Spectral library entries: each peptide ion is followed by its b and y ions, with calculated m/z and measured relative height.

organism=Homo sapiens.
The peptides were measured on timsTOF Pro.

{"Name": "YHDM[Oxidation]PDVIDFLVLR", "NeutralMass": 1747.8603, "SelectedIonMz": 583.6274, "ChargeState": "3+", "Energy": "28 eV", "mz": [282.100, 288.203, 301.130, 324.216, 387.271, 388.139, 416.156, 437.674, 494.216, 500.355, 551.729, 563.192, 647.424, 660.245, 762.451, 775.272, 874.340, 875.535, 974.603, 987.424, 1102.451, 1249.519], "I": [304, 640, 496, 672, 192, 384, 688, 536, 104, 1000, 584, 816, 280, 440, 600, 456, 392, 600, 304, 480, 176, 168], "ion": ["b4^2+", "y2", "b2", "y5^2+", "y3", "b6^2+", "b3", "b7^2+", "b8^2+", "y4", "b9^2+", "b4", "y5", "b5", "y6", "b6", "b7", "y7", "y8", "b8", "b9", "b10"]}

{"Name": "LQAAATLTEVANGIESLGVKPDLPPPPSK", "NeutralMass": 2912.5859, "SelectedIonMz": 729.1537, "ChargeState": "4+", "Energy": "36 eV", "mz": [242.150, 313.187, 331.198, 384.224, 428.250, 455.261, 474.263, 525.303, 538.311, 556.309, 622.356, 669.393, 672.898, 716.414, 735.440, 770.441, 780.935, 837.477, 865.988, 899.483, 923.009, 947.520, 958.528, 1008.062, 1072.583, 1075.615, 1123.107, 1174.683, 1231.704], "I": [451, 354, 478, 451, 602, 345, 575, 566, 425, 460, 1000, 451, 407, 708, 292, 89, 274, 389, 407, 292, 230, 319, 381, 469, 779, 239, 487, 212, 230], "ion": ["b2", "b3", "y3", "b4", "y4", "b5", "y9^2+", "y5", "y10^2+", "b6", "y6", "b7", "y13^2+", "y14^2+", "y7", "b8", "y15^2+", "y16^2+", "y17^2+", "b9", "y18^2+", "y9", "y19^2+", "y20^2+", "y21^2+", "y10", "y22^2+", "y11", "y12"]}

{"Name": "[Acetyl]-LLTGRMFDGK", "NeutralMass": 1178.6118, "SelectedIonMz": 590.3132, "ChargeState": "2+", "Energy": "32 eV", "mz": [204.134, 319.161, 427.255, 466.230, 714.397, 753.371, 810.393, 861.465, 976.492, 1033.514], "I": [712, 924, 475, 229, 1000, 534, 907, 678, 466, 475], "ion": ["y2", "y3", "b4", "y4", "b6", "y6", "y7", "b7", "b8", "b9"]}

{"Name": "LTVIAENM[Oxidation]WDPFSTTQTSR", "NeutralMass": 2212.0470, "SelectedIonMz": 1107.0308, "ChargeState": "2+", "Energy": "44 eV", "mz": [262.151, 314.207, 363.199, 427.292, 491.257, 498.329, 592.305, 627.371, 693.353, 741.414, 780.385, 888.450, 927.453, 1024.506, 1074.529, 1139.533, 1189.556, 1286.609], "I": [663, 640, 814, 523, 1000, 791, 721, 663, 546, 291, 686, 267, 570, 523, 116, 279, 128, 698], "ion": ["y2", "b3", "y3", "b4", "y4", "b5", "y5", "b6", "y6", "b7", "y7", "b8", "y8", "y9", "b9", "y10", "b10", "b11"]}

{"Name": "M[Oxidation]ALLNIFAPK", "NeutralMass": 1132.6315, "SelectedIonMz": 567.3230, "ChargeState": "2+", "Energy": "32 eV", "mz": [219.080, 244.166, 315.203, 332.164, 462.271, 559.291, 575.355, 672.375, 689.398, 802.482, 819.443, 915.566, 986.603], "I": [434, 496, 1000, 628, 550, 163, 364, 279, 341, 364, 527, 333, 372], "ion": ["b2", "y2", "y3", "b3", "y4", "b5", "y5", "b6", "y6", "y7", "b7", "y8", "y9"]}

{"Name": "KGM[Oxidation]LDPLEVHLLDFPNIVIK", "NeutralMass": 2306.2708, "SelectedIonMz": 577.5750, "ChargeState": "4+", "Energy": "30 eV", "mz": [260.197, 333.159, 342.226, 359.265, 386.207, 446.243, 450.728, 472.349, 473.274, 561.270, 568.792, 586.392, 625.334, 654.887, 658.323, 681.876, 683.445, 739.390, 768.943, 771.407, 812.924, 830.513, 874.011, 900.450, 918.472, 945.540, 975.014, 999.518, 1058.625, 1136.577, 1308.767], "I": [306, 214, 358, 192, 236, 441, 419, 812, 74, 869, 616, 760, 275, 363, 105, 358, 594, 1000, 153, 183, 245, 249, 266, 240, 240, 114, 179, 633, 61, 109, 227], "ion": ["y2", "b3", "y6^2+", "y3", "b7^2+", "b4", "b8^2+", "y4", "y8^2+", "b5", "b10^2+", "y5", "b11^2+", "y11^2+", "b6", "b12^2+", "y6", "b13^2+", "y13^2+", "b7", "b14^2+", "y7", "y15^2+", "b8", "b16^2+", "y8", "b17^2+", "b9", "y9", "b10", "y11"]}

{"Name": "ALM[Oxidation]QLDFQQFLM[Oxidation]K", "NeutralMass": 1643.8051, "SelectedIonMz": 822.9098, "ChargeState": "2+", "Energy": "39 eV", "mz": [294.148, 332.164, 407.232, 460.222, 554.301, 573.307, 682.359, 688.333, 810.418, 835.402, 957.486, 963.460, 1072.513, 1091.519, 1185.597, 1313.656, 1351.672], "I": [600, 400, 1000, 524, 76, 669, 579, 269, 559, 248, 510, 352, 642, 303, 469, 303, 166], "ion": ["y2", "b3", "y3", "b4", "y4", "b5", "y5", "b6", "y6", "b7", "y7", "b8", "y8", "b9", "y9", "y10", "b11"]}

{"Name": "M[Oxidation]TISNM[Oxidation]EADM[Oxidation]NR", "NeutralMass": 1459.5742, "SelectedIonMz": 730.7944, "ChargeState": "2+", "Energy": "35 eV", "mz": [249.090, 289.162, 362.174, 436.197, 449.206, 551.224, 622.261, 751.304, 898.339, 910.365, 1012.382, 1099.414, 1212.498], "I": [670, 110, 780, 571, 725, 1000, 385, 450, 264, 406, 242, 648, 143], "ion": ["b2", "y2", "b3", "y3", "b4", "y4", "y5", "y6", "y7", "b8", "y8", "y9", "y10"]}

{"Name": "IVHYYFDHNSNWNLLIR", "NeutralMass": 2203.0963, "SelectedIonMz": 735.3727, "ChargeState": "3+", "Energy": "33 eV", "mz": [350.219, 401.287, 513.282, 538.253, 565.309, 595.275, 628.414, 638.791, 676.345, 764.886, 814.493, 845.873, 846.418, 927.950, 928.536, 938.441, 996.479, 1015.568, 1129.611], "I": [958, 427, 469, 771, 615, 552, 406, 531, 458, 708, 146, 490, 1000, 812, 500, 271, 385, 302, 458], "ion": ["b3", "y3", "b4", "b8^2+", "y9^2+", "b9^2+", "y5", "b10^2+", "b5", "y12^2+", "y6", "b13^2+", "y13^2+", "y14^2+", "y7", "b7", "y15^2+", "y8", "y9"]}

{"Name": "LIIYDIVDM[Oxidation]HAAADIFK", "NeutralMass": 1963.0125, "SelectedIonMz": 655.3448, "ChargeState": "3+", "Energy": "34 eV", "mz": [227.175, 294.181, 340.259, 407.265, 436.735, 510.253, 522.292, 567.766, 593.329, 617.300, 618.350, 664.366, 673.842, 731.356, 731.434, 735.404, 812.887, 869.429, 872.462, 1019.498, 1134.525, 1233.593], "I": [667, 1000, 760, 1000, 604, 688, 406, 500, 521, 812, 625, 656, 573, 750, 354, 990, 823, 990, 781, 719, 406, 271], "ion": ["b2", "y2", "b3", "y3", "y8^2+", "y9^2+", "y4", "y10^2+", "y5", "y11^2+", "b5", "y6", "y12^2+", "y13^2+", "b6", "y7", "y14^2+", "y15^2+", "y8", "y9", "y10", "y11"]}

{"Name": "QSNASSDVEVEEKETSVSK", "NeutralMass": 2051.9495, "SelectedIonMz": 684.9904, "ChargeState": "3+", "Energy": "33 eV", "mz": [234.145, 330.141, 333.213, 389.719, 401.178, 420.245, 454.240, 518.761, 521.293, 568.296, 632.817, 650.336, 682.351, 690.269, 739.865, 778.430, 783.381, 826.897, 862.415, 907.473, 910.413, 919.437, 953.929, 962.953, 1036.516, 1135.584, 1264.627, 1363.695], "I": [339, 213, 370, 222, 413, 217, 365, 235, 522, 274, 569, 239, 348, 213, 222, 235, 1000, 683, 239, 191, 257, 222, 96, 283, 296, 187, 52, 156], "ion": ["y2", "b3", "y3", "y7^2+", "b4", "y4", "y8^2+", "y9^2+", "y5", "y10^2+", "y11^2+", "y6", "y12^2+", "b7", "y13^2+", "y7", "y14^2+", "y15^2+", "y16^2+", "y8", "b17^2+", "y17^2+", "b18^2+", "y18^2+", "y9", "y10", "y11", "y12"]}

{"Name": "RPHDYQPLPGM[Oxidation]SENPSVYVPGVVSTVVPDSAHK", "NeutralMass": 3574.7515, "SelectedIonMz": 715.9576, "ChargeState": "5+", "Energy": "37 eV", "mz": [253.627, 254.161, 284.172, 327.664, 335.159, 377.198, 391.220, 399.188, 426.732, 442.241, 447.714, 477.256, 504.257, 506.247, 552.783, 557.268, 581.294, 619.841, 648.351, 654.321, 654.811, 669.310, 696.878, 746.412, 753.389, 762.849, 797.369, 819.870, 852.457, 877.478, 894.422, 911.912, 953.505, 961.447, 1007.506, 1026.542, 1040.537, 1042.978, 1092.513, 1139.605, 1161.580, 1219.084, 1238.674, 1295.695, 1308.615, 1392.748], "I": [380, 241, 161, 336, 212, 431, 318, 584, 204, 361, 252, 182, 639, 347, 325, 182, 391, 270, 263, 1000, 274, 212, 328, 310, 573, 179, 803, 157, 157, 281, 77, 197, 172, 131, 347, 150, 263, 182, 215, 164, 193, 241, 95, 106, 153, 40], "ion": ["b4^2+", "b2", "y2", "y6^2+", "b5^2+", "y7^2+", "b3", "b6^2+", "y8^2+", "y4", "b7^2+", "y9^2+", "b8^2+", "b4", "b9^2+", "y5", "b10^2+", "y12^2+", "y13^2+", "y6", "b11^2+", "b5", "y14^2+", "y15^2+", "y7", "b13^2+", "b6", "b14^2+", "y8", "y17^2+", "b7", "b16^2+", "y9", "b17^2+", "b8", "y20^2+", "y10", "b18^2+", "b19^2+", "y11", "b10", "b22^2+", "y12", "y13", "b11", "y14"]}

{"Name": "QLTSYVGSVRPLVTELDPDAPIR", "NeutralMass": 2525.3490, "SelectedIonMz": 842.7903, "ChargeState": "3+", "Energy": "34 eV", "mz": [242.150, 334.690, 343.198, 385.256, 430.230, 448.745, 456.293, 546.296, 563.791, 571.320, 593.293, 613.325, 651.364, 668.373, 692.361, 700.898, 751.422, 783.400, 796.444, 815.944, 836.415, 845.978, 872.486, 889.494, 896.484, 918.005, 929.999, 967.539, 1025.526, 1036.039, 1049.071, 1091.584, 1092.587, 1126.574, 1143.110, 1199.652, 1400.790, 1435.779], "I": [337, 489, 570, 337, 200, 226, 307, 230, 182, 85, 348, 237, 41, 689, 404, 370, 263, 359, 441, 396, 44, 200, 244, 222, 144, 1000, 256, 526, 74, 141, 441, 141, 337, 237, 470, 152, 182, 178], "ion": ["b2", "y6^2+", "b3", "y3", "b4", "y8^2+", "y4", "b10^2+", "y10^2+", "y5", "b5", "y11^2+", "b12^2+", "y6", "b6", "b13^2+", "b14^2+", "y7", "y14^2+", "b15^2+", "b8", "y15^2+", "b16^2+", "y16^2+", "y8", "y17^2+", "b17^2+", "y18^2+", "y9", "b19^2+", "y19^2+", "b10", "y20^2+", "y10", "y21^2+", "y22^2+", "b13", "y13"]}